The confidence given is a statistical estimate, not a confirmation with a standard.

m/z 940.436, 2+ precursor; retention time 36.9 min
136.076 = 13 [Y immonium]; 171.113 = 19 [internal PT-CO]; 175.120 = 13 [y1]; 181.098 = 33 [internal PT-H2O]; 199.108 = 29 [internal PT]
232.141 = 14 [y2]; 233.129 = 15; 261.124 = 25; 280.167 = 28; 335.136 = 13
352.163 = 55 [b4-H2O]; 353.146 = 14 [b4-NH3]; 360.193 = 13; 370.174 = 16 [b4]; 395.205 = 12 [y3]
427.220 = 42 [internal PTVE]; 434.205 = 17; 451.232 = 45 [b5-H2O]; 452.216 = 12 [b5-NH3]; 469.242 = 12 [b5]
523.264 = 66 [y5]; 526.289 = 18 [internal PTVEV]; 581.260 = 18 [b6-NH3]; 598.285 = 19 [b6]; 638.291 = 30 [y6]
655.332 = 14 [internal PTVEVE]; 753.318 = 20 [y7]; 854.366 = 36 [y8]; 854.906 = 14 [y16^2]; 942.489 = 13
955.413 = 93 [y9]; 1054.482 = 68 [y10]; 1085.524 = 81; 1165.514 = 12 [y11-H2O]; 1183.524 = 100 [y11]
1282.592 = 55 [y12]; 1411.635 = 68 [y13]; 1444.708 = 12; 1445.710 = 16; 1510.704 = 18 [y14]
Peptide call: GNPTVEVEVTTDDGAYGR
ID confidence: 99%
Runners-up: n/a
Mods: none | Elemental formula: C78H122N22O32 | Intensity explained: 81% | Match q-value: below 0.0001

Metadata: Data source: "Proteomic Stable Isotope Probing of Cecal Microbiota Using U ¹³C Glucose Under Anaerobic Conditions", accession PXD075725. Conditions of this sample: organism: mouse cecal microbiota; treatment: 100% U-13C glucose labelling; medium: deoxygenated M9 medium with 0.3 g/L sodium thioglycolate; setting: anaerobic incubation. Proteins were subjected to digestion with trypsin. Instrument = Orbitrap Fusion Lumos; fragmentation = HCD.